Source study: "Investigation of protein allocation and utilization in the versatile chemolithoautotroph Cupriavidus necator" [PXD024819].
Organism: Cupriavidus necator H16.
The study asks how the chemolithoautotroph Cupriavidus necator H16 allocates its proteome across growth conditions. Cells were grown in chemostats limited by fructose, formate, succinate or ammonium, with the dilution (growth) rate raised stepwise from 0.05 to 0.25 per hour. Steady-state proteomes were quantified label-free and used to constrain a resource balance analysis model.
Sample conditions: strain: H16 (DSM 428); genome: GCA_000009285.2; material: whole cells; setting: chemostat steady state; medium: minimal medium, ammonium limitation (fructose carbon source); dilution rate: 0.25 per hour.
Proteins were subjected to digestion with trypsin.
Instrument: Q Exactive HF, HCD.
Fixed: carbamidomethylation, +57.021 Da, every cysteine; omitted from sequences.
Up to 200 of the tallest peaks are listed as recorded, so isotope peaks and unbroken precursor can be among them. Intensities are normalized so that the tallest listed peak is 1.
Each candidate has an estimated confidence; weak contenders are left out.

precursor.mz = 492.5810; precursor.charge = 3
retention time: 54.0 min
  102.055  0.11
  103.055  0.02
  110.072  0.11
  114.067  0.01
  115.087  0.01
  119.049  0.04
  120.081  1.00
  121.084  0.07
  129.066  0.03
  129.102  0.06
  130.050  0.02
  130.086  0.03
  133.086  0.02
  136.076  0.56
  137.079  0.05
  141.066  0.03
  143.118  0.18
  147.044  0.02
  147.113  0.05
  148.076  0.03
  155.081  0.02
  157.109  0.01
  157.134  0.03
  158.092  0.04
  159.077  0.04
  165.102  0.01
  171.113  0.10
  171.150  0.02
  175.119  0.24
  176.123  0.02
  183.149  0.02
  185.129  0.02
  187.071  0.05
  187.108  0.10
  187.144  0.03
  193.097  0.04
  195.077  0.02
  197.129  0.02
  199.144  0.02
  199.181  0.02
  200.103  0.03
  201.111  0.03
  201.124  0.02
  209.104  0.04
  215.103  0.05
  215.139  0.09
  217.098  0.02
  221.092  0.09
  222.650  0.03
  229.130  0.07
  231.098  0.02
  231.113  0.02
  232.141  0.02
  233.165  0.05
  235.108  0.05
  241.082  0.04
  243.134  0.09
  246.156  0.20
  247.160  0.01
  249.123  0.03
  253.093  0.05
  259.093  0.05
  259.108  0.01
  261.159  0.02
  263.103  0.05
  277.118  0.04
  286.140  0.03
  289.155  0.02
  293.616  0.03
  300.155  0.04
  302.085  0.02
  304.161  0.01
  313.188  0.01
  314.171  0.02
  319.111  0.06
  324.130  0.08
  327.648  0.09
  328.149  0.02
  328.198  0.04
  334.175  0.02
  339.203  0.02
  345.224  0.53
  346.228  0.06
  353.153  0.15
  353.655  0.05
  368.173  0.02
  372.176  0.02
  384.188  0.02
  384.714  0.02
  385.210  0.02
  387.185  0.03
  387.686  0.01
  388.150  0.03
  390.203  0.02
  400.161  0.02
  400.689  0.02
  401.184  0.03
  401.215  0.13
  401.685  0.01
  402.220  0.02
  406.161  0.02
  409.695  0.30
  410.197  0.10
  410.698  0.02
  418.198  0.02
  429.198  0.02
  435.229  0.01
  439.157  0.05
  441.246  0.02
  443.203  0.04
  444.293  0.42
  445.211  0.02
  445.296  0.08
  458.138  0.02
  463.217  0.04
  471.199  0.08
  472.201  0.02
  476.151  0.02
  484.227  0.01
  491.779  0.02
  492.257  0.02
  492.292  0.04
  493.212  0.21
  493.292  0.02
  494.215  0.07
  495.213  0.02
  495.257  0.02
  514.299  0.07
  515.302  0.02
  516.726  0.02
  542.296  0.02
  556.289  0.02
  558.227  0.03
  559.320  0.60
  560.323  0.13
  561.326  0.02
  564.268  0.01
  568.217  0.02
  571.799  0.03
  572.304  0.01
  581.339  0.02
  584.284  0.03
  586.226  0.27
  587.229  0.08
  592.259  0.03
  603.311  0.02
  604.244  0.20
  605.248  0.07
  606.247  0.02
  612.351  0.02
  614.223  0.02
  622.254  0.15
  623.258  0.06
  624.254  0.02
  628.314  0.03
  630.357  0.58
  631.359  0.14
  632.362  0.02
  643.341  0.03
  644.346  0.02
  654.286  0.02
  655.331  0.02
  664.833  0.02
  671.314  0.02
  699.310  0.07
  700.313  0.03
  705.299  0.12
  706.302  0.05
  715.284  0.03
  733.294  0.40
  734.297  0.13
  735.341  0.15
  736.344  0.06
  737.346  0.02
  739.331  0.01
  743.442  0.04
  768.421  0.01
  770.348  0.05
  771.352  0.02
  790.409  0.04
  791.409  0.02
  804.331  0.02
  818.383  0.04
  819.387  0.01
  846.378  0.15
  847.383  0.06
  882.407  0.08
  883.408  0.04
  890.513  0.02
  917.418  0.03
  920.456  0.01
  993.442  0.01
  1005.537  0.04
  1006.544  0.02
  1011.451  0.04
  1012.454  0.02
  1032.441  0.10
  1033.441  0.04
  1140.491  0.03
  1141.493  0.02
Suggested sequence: FDAHDFIADVVAR
Confidence: 0.99
Alternative assignments: nothing close
PTMs: none | Chemical formula: C67H98N18O20 | Calculated monoisotopic mass: 1474.7205 Da | Share of listed intensity explained: 58% | Cleavages seen: 12 of 12 | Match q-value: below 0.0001 | Neutral mass: 1474.721 Da | Order taken from the database: none
Fragment matches:
| m/z | ion |
|---|---|
| 120.081 | immonium F |
| 559.320 | y(5) |
| 630.357 | y(6) |
| 345.224 | y(3) |
| 444.293 | y(4) |
| 733.294 | b(6) |
| 586.226 | b(5) |
| 175.119 | y(1) |
| 246.156 | y(2) |
| 143.118 | internal VA-CO |
| 846.378 | b(7) |
| 631.359 | y(6) M+1 |
| 560.323 | y(5) M+1 |
| 734.297 | b(6) M+1 |
| 705.299 | a(6) |
| 110.072 | immonium H |
| 171.113 | internal VA |
| 1032.441 | b(9) |
| 187.108 | internal DV-CO |
| 445.296 | y(4) M+1 |
| 324.130 | internal DAH |
| 587.229 | b(5) M+1 |
| 471.199 | b(4) |
| 229.130 | y(2)-NH3 |
| 121.084 | immonium F M+1 |
| 847.383 | b(7) M+1 |
| 346.228 | y(3) M+1 |
| 439.157 | internal DAHD |
| 233.165 | internal FI-CO |
| 187.071 | internal DA |
| 235.108 | a(2) |
| 215.103 | internal DV |
| 253.093 | internal HD |
| 706.302 | a(6) M+1 |
| 263.103 | b(2) |
| 209.104 | internal AH |
| 443.203 | a(4) |
| 1033.441 | b(9) M+1 |
| 818.383 | a(7) |
| 328.198 | y(3)-NH3 |
| 1005.537 | y(9) |
| 300.155 | internal IAD |
| 743.442 | y(7) |
| 158.092 | y(1)-NH3 |
| 159.077 | internal DA-CO |
| 286.140 | internal ADV |
| 222.650 | y(4)++ |
| 715.284 | b(6)-H2O |
| 157.134 | internal IA-CO |
| 293.616 | b(5)++ |
| 558.227 | a(5) |
| 917.418 | b(8) |
| 571.799 | y(10)++ |
| 612.351 | y(6)-H2O |
| 890.513 | y(8) |
| 185.129 | internal IA |
| 171.150 | internal VV-CO |
| 261.159 | internal FI |
| 568.217 | b(5)-H2O |
| 664.833 | y(12)++ |
| 176.123 | y(1) M+1 |
| 472.201 | b(4) M+1 |
| 385.210 | internal ADVV |
| 314.171 | internal DVV |
| 1006.544 | y(9) M+1 |
| 199.144 | internal VV |
| 632.362 | y(6) M+2 |
| 542.296 | y(5)-NH3 |
| 400.161 | internal HDF |
| 516.726 | b(9)++ |
| 561.326 | y(5) M+2 |
| 157.109 | y(1)-H2O |
| 572.304 | y(10)++ M+1 |
| 819.387 | a(7) M+1 |
| 247.160 | y(2) M+1 |